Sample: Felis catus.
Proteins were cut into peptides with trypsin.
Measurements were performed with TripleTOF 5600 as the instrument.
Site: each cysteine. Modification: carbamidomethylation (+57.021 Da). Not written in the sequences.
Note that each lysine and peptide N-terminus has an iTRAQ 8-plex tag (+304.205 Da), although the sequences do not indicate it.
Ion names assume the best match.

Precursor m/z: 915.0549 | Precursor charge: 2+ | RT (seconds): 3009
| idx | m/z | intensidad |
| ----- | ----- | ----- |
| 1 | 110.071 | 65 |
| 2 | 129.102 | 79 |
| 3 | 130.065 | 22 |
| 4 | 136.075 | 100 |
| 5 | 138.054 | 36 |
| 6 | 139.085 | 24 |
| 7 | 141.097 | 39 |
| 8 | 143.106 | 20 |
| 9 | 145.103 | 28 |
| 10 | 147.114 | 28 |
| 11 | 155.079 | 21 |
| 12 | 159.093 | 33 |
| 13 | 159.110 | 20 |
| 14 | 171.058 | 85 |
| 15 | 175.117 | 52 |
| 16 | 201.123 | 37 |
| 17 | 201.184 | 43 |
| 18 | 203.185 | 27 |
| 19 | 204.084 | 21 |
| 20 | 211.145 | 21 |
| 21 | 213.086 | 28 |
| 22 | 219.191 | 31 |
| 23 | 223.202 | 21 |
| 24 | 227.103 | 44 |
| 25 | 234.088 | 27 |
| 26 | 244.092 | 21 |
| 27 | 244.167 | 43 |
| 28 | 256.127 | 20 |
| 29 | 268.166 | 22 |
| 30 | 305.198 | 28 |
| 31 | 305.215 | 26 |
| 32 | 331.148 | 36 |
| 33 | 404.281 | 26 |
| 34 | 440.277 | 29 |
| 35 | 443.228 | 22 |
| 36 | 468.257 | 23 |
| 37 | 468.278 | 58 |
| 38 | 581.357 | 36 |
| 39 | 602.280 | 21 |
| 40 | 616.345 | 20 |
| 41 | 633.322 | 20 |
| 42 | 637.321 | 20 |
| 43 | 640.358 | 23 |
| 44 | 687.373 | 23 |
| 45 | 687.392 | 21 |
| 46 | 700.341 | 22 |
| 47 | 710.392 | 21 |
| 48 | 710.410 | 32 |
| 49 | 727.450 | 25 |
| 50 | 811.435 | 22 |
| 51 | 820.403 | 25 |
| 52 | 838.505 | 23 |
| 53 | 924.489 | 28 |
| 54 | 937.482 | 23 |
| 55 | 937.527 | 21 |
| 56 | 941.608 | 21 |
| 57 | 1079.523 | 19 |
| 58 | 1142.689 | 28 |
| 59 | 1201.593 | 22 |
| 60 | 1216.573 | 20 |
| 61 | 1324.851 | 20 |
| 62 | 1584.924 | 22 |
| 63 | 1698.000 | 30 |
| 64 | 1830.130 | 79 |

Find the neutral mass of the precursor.
1828.095 Da, where the mass equals 2 times (m/z − 1.00728).

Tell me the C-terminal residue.
That is leucine or isoleucine (L/I).

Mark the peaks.
ion	m/z
imm(Y)	136.075
b1	468.278
b2	581.357
b3	710.410
b9	1698.000
a1	440.277
b4	1142.689
b7++	727.450
b8	1584.924

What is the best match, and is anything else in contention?
YLEKPITMLL (confidence 0.98)